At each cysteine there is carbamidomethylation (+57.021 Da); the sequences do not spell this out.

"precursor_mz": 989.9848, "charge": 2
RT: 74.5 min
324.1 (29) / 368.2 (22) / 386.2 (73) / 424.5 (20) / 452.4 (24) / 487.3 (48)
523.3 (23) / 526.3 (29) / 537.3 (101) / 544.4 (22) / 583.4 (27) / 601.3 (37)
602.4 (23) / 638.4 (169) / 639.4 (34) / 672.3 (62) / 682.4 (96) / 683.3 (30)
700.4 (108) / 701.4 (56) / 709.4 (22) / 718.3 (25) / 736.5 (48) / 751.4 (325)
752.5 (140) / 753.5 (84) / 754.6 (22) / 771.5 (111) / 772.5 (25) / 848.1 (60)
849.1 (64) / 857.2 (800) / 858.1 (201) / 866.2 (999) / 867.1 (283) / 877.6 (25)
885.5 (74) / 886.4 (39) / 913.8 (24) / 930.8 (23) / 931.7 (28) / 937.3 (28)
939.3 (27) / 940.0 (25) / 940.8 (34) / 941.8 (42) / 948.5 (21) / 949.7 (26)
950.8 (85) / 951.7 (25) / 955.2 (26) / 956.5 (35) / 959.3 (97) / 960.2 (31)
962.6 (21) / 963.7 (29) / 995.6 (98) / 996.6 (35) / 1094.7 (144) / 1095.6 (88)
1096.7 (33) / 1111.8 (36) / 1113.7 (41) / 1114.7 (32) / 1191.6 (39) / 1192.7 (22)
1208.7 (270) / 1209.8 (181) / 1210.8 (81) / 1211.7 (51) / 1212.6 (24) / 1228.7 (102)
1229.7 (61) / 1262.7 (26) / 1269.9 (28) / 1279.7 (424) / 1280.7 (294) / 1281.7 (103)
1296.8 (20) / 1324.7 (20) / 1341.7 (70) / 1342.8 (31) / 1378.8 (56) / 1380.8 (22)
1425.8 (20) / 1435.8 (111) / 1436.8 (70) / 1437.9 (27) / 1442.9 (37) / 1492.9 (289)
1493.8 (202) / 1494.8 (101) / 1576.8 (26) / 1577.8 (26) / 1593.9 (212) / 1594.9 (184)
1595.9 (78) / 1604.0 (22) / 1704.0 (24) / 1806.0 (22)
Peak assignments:
- 537.3: y5
- 638.4: y6 +T
- 751.4: y7 +I
- 995.6: y9 +ED
- 1094.7: y10 +V
- 1208.7: y11 +N
- 1279.7: y12 +A
- 1378.8: y13 +V
- 1435.8: y14 +G
- 1492.9: y15 +G
- 1593.9: y16 +T
- 866.2: y17 2+ +H
- 386.2: b3 +TFH
- 487.3: b4 +T
- 544.4: b5 +G
- 601.3: b6 +G
- 700.4: b7 +V
- 771.5: b8 +A
- 885.5: b9 +N
- 1113.7: b11 +VE
- 1228.7: b12 +D
- 1341.7: b13 +I
- 1442.9: b14 +T
- 1704.0: b17 +GGF
- 1191.6: y11-NH3
- 1262.7: y12-NH3
- 1576.8: y16-NH3
- 857.2: y17-H2O 2+
- 526.3: b5-H2O
- 583.4: b6-H2O
- 682.4: b7-H2O
- 1324.7: b13-NH3
- 1425.8: b14-NH3
- 672.3: a7
- 639.4: y6 M+1
- 683.3: b7-H2O M+1
- 701.4: b7 M+1
- 752.5: y7 M+1
- 772.5: b8 M+1
- 886.4: b9 M+1
- 996.6: y9 M+1
- 1114.7: b11 M+1
- 1192.7: y11-NH3 M+1
- 1209.8: y11 M+1
- 1229.7: b12 M+1
- 1280.7: y12 M+1
- 1342.8: b13 M+1
- 1436.8: y14 M+1
- 1493.8: y15 M+1
- 1577.8: y16-NH3 M+1
- 1594.9: y16 M+1
Hits: {"TFHTGGVANVEDITGGFTR": 0.99}
Molecular formula: C86H131N25O29
Precursor mass error: +0.3 ppm
Backbone bonds with an ion: 14 of 18
From protein: DNA-directed RNA polymerase subunit beta' (rpoC, Q5ZZS2)
Taxon: Mesomycoplasma hyopneumoniae
Precursor neutral mass: 1977.955 Da
Order not shown by the fragments: T1-F2, G15-F17, T18-R19

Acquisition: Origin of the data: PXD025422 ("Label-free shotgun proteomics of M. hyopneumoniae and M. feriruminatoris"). Species in the dataset: Mesomycoplasma hyopneumoniae 232 and Mycoplasma feriruminatoris. Cleaved with trypsin. Data were collected with CID fragmentation on LTQ Orbitrap Velos. Fragment tolerance: 0.5 m/z.